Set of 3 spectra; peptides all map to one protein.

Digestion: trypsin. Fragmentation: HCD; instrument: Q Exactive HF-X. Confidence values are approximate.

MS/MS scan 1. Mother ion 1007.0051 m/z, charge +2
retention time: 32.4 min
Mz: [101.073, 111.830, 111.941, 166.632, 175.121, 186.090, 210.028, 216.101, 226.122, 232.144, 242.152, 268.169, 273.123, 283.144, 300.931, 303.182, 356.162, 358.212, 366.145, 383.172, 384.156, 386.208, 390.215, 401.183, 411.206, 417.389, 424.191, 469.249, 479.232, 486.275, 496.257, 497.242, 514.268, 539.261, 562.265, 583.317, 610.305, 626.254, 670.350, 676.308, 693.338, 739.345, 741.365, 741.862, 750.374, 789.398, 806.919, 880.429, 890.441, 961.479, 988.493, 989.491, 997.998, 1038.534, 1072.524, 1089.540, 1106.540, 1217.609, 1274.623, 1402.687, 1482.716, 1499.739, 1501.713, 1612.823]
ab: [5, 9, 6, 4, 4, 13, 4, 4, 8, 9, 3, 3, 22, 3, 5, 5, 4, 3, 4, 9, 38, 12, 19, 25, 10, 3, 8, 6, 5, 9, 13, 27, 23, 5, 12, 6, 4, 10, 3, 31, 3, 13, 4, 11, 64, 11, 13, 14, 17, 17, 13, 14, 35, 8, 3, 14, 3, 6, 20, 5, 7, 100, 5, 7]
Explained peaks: y1+ +R (175.121), y2+ +G (232.144), y3+ +A (303.182), y4+ +S (390.215), y6+ +GD (562.265), y7+ +N (676.308), y8+ +I (789.398), y9+ +T (890.441), y10+ +A (961.479), y11+ +Q (1089.540), y12+ +Q (1217.609), y13+ +G (1274.623), y14+ +Q (1402.687), y15+ +P (1499.739), y15++ (750.374), y16+ +L (1612.823), y16++ (806.919), b2+ +QS (216.101), b3+ +G (273.123), b4+ +Q (401.183), b5+ +L (514.268), y11-NH3+ (1072.524), y14-NH3++ (693.338), y15-NH3+ (1482.716), y15-H2O++ (741.365), y15-NH3++ (741.862), b4-H2O+ (383.172), b4-NH3+ (384.156), b5-H2O+ (496.257), b5-NH3+ (497.242), b11-NH3+ (1106.540), a1+ (101.073), a5+ (486.275), prec-H2O++ (997.998), internal-GQ (186.090), internal-PQ (226.122), internal-QL (242.152), internal-PQG (283.144), internal-SGQL (386.208), internal-PQGQ (411.206), internal-PQGQQ (539.261), internal-PQGQQA (610.305)
Call: QSGQLPQGQQATINGDSAGR
Probability: 99%

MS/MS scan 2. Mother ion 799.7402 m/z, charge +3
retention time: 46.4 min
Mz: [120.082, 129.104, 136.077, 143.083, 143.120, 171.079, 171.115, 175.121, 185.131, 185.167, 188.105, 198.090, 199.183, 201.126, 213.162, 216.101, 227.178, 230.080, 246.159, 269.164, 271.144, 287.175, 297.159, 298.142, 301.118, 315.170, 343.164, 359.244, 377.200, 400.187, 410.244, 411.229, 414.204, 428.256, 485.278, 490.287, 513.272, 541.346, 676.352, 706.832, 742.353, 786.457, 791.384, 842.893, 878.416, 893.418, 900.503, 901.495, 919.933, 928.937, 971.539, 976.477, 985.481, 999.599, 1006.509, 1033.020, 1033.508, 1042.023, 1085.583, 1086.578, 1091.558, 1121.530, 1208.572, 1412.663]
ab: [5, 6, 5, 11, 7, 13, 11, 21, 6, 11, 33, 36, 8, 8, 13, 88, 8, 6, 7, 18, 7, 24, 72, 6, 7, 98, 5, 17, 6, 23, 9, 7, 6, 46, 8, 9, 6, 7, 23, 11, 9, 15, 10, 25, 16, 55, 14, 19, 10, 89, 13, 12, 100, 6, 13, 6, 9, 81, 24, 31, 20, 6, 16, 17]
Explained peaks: y1+ +R (175.121), y2+ +A (246.159), y3+ +M (377.200), y4+ +L (490.287), y6+ +GE (676.352), y7+ +D (791.384), y8+ +S (878.416), y9+ +K (1006.509), y10+ +D (1121.530), y11+ +S (1208.572), y13+ +GF (1412.663), y13++ (706.832), y14++ +A (742.353), y16++ +SN (842.893), y17++ +T (893.418), y18++ +A (928.937), y19++ +I (985.481), y20++ +I (1042.023), y21++ +V (1091.558), b2+ +NT (216.101), b3+ +V (315.170), b4+ +I (428.256), b5+ +I (541.346), y18-H2O++ (919.933), y19-H2O++ (976.477), y20-H2O++ (1033.020), y20-NH3++ (1033.508), b2-H2O+ (198.090), b3-H2O+ (297.159), b3-NH3+ (298.142), b4-H2O+ (410.244), b4-NH3+ (411.229), a2+ (188.105), a3+ (287.175), internal-IA (185.131), internal-VI-CO (185.167), internal-II-CO (199.183), internal-TV (201.126), internal-VI (213.162), internal-II (227.178), imm. F (120.082)
Call: NTVIIATSNAGFSDKSDGELMAR
Probability: 99%

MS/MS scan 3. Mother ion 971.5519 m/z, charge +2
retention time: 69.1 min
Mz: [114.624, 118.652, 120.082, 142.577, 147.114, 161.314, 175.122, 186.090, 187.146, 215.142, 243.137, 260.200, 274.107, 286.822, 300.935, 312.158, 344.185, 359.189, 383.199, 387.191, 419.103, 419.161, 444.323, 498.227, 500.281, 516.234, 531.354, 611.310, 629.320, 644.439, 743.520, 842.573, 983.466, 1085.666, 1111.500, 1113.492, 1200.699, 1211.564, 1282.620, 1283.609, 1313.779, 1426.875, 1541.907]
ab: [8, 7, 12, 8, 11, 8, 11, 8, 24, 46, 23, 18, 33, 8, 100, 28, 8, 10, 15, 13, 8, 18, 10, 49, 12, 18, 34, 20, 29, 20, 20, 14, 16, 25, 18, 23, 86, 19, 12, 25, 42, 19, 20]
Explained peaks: y1+ +K (147.114), y2+ +I (260.200), y4+ +AI (444.323), y5+ +S (531.354), y6+ +I (644.439), y8+ +VV (842.573), y10+ +DQ (1085.666), y11+ +D (1200.699), y12+ +I (1313.779), y13+ +L (1426.875), y14+ +D (1541.907), b2+ +EL (243.137), b5+ +SAD (516.234), b6+ +L (629.320), b3-H2O+ (312.158), b4-H2O+ (383.199), b5-H2O+ (498.227), b6-H2O+ (611.310), a2+ (215.142), internal-SAD (274.107), internal-LSAD (387.191)
Call: ELSADLIDDQVVISAIIK
Probability: 99%

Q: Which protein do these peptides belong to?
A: ATP-dependent Clp protease ATP-binding subunit (KII88_08540, A0AB35G192, Leuconostoc gelidum).

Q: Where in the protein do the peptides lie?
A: QSGQLPQGQQATINGDSAGR (53-72), NTVIIATSNAGFSDKSDGELMAR (570-592), ELSADLIDDQVVISAIIK (689-706).

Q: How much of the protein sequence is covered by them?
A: 9% of the sequence (61 out of 707 residues).